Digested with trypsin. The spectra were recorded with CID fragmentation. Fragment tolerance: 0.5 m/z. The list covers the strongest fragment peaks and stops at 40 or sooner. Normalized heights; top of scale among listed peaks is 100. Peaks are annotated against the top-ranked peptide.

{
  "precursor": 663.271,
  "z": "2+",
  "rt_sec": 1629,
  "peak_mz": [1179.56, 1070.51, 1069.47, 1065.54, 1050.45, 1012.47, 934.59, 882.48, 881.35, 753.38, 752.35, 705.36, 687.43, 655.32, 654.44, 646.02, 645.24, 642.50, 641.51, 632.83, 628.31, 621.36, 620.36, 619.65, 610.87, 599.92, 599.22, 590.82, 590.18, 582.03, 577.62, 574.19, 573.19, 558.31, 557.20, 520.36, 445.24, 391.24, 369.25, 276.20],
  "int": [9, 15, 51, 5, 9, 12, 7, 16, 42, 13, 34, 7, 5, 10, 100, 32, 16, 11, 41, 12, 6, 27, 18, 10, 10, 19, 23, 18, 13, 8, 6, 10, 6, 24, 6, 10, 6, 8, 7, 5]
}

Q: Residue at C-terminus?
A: It is lysine (K).

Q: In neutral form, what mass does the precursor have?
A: 1324.527 Da, calculated as (m/z − 1.00728) × 2.

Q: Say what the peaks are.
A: parent-H2O++ = 654.44; y9 = 1069.47; y7 = 881.35; y6 = 752.35; y5 = 621.36; y10++ = 599.22; y7 isotope = 882.48; y9 isotope = 1070.51; y6 isotope = 753.38; y8 = 1012.47; b6 = 574.19; y4 = 520.36; b10 = 1050.45; b11 or y10-H2O = 1179.56; y3 = 391.24; b7 = 705.36; b5 = 445.24; b6-NH3 = 557.20; y2 = 276.20; b7-H2O = 687.43

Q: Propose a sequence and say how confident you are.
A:
1. AGQGMEMTEDEK (confidence 99%)

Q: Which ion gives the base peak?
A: The signal at m/z 654.44 corresponds to parent-H2O++, namely the whole peptide after loss of water.

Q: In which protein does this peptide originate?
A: FMN-dependent NADH:quinone oxidoreductase 1 (azoR1, O35022), residues 63 to 74.

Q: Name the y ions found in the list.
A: y2, y3, y4, y5, y6, y7, y8, y9 and y10.